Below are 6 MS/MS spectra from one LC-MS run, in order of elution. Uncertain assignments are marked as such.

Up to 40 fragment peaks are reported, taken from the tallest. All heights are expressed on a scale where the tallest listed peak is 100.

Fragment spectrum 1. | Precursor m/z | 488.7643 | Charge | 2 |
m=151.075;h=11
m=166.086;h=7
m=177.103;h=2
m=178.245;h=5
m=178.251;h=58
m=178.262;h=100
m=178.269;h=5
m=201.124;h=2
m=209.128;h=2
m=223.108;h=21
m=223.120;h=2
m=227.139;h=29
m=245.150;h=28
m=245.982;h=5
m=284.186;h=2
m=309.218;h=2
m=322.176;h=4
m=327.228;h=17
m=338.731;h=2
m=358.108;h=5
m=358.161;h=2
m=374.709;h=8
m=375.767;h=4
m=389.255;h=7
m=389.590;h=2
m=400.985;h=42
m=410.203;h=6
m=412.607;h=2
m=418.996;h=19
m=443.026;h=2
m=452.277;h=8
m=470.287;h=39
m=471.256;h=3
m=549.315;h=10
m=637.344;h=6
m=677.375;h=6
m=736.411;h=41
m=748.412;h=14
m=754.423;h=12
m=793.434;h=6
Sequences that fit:
1. EVAGARAVGF (very high, 99%)
Calculated monoisotopic mass: 975.5138 Da
Cleavages seen: 6 of 9
Observed mass: 975.514 Da
Residues whose order the peaks leave open: E1-V2, G4-A5, R6-A7
Ions assigned:
y_1 166.086
a_2 201.124
y_2 223.108
y_3 322.176
y_8 2+ 374.709
b_5-H2O 410.203
y_5 549.315
b_7-H2O 637.344
y_7 677.375
b_8-H2O 736.411
y_8 748.412
b_8 754.423
b_9-H2O 793.434

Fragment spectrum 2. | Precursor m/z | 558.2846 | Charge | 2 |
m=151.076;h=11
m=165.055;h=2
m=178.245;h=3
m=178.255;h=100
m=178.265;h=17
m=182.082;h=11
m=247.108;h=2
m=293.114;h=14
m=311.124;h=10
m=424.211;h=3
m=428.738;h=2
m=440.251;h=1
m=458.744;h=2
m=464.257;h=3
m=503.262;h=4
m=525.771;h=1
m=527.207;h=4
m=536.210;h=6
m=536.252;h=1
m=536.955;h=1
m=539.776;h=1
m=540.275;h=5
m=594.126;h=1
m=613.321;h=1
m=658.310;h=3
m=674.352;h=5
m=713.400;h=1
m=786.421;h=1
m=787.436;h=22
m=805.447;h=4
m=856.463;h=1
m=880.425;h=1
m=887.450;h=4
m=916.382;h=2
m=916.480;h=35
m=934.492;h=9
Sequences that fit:
1. EVTKSFIEY (very high, 99%)
Calculated monoisotopic mass: 1114.5546 Da
Cleavages seen: 5 of 8
Observed mass: 1114.555 Da
Residues whose order the peaks leave open: E1-V2, T3-K4, S5-F6
Ions assigned:
y_1 182.082
y_2-H2O 293.114
y_2 311.124
y_3 424.211
b_4-H2O 440.251
b_8-H2O 2+ 458.744
y_5 658.310
b_6-H2O 674.352
b_7-H2O 787.436
b_7 805.447
y_7 887.450
b_8-H2O 916.480
b_8 934.492

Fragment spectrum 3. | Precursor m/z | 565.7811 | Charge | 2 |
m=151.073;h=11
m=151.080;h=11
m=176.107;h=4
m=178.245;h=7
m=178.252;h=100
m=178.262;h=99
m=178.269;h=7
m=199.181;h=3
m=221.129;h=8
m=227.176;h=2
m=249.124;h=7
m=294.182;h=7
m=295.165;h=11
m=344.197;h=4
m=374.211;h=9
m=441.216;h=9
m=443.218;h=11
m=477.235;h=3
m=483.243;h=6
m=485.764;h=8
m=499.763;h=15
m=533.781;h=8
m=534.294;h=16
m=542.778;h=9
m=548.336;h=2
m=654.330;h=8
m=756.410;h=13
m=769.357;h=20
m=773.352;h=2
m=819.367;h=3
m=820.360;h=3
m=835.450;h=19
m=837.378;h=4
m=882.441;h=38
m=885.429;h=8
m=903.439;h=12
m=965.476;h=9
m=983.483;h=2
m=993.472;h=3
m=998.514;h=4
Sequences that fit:
1. FTIDNVM[Oxidation]KF (very high, 99%)
Calculated monoisotopic mass: 1129.5478 Da
Cleavages seen: 7 of 8
Observed mass: 1129.548 Da
Residues whose order the peaks leave open: N5-V6
Ions assigned:
a_2 221.129
b_2 249.124
y_2 294.182
b_3-H2O 344.197
y_3 441.216
b_4 477.235
b_8 2+ 483.243
precursor-CH4SO 2+ 533.781
y_5 654.330
y_6 769.357
b_7-H2O 819.367
b_7-NH3 820.360
b_7 837.378
y_7 882.441
b_8 965.476
y_8 983.483

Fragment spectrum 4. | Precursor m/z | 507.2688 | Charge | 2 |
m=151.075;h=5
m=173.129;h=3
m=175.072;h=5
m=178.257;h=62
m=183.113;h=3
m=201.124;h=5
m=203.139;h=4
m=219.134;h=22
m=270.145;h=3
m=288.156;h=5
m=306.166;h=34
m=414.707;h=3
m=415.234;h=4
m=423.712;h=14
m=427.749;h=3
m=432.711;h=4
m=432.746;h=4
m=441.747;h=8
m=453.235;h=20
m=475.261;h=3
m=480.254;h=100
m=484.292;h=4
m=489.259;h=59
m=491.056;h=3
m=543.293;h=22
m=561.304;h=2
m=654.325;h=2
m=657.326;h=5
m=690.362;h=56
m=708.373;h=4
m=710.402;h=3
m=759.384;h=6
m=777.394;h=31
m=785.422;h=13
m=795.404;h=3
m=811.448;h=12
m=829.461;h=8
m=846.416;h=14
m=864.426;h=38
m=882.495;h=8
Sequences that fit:
1. EVKGFFSSL (very high, 99%)
Calculated monoisotopic mass: 1012.5229 Da
Cleavages seen: 5 of 8
Observed mass: 1012.523 Da
Residues whose order the peaks leave open: E1-V2, G4-F5, S8-L9
Ions assigned:
int SS 175.072
a_2 201.124
y_2 219.134
y_3-H2O 288.156
y_3 306.166
y_4 453.235
b_5-H2O 543.293
b_5 561.304
y_6 657.326
b_6-H2O 690.362
b_6 708.373
b_7-H2O 777.394
y_7 785.422
b_7 795.404
b_8-H2O 864.426

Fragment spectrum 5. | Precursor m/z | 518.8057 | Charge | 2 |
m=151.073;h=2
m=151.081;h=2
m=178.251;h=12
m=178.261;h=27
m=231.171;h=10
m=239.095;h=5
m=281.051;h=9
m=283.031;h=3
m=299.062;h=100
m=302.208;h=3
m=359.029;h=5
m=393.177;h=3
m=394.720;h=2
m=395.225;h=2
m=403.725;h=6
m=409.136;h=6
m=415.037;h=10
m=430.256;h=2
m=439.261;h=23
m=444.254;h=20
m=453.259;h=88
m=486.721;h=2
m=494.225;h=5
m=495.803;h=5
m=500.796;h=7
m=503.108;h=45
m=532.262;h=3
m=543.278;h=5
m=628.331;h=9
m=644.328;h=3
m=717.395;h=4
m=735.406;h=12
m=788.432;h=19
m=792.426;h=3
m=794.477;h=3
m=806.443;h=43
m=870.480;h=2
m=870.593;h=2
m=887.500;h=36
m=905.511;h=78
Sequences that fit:
1. EIIHEIAVL (low, 50%)
2. EILHEIAVL (low, 50%)
I/L variants: identical fragment masses.
Observed mass: 1035.597 Da
Ions assigned (first sequence):
y_2 231.171
y_3 302.208
b_7-H2O 2+ 394.720
b_7 2+ 403.725
b_8-H2O 2+ 444.254
b_8 2+ 453.259
b_6-H2O 717.395
b_6 735.406
b_7-H2O 788.432
y_7 794.477
b_7 806.443
b_8-H2O 887.500
b_8 905.511

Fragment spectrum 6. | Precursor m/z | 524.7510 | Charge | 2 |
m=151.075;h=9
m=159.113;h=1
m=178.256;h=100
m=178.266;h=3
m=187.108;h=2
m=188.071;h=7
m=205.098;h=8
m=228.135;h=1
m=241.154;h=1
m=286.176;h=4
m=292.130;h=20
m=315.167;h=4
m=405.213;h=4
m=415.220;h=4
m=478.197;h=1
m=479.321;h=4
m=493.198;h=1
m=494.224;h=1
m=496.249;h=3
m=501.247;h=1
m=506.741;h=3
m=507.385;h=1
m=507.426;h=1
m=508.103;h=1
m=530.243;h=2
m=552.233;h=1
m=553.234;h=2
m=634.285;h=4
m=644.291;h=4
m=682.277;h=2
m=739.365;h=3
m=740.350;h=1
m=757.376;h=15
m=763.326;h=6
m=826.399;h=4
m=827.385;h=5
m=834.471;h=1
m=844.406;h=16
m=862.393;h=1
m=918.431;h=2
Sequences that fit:
1. SVVEDGGLSW (high, 95%)
2. SVVDENLSW (very low, 5%)
The evidence is split between these peptides.
Calculated monoisotopic mass: 1047.4873 Da
Cleavages seen: 7 of 9
Observed mass: 1047.487 Da
Residues whose order the peaks leave open: S1-V2
Ions assigned (first sequence):
a_2 159.113
b_2 187.108
y_1 205.098
int GGL 228.135
b_3 286.176
y_2 292.130
int GGLS 315.167
y_3 405.213
b_4 415.220
y_5-H2O 501.247
b_5 530.243
y_6 634.285
b_7 644.291
b_8-H2O 739.365
b_8 757.376
y_7 763.326
b_9-H2O 826.399
b_9 844.406
y_8 862.393

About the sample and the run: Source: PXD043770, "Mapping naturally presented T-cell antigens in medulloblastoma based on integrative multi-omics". Derived from Homo sapiens. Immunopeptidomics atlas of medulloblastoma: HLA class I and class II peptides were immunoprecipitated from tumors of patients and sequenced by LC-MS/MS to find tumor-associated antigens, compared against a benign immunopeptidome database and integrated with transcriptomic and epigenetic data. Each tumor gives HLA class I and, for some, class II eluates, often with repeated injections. Sample details: material: brain tumor tissue; clinical group: medulloblastoma; extract: HLA class I immunoprecipitation (W6/32). Digestion: none; peptides measured without protease treatment. Data were collected with CID fragmentation on Orbitrap Fusion Lumos.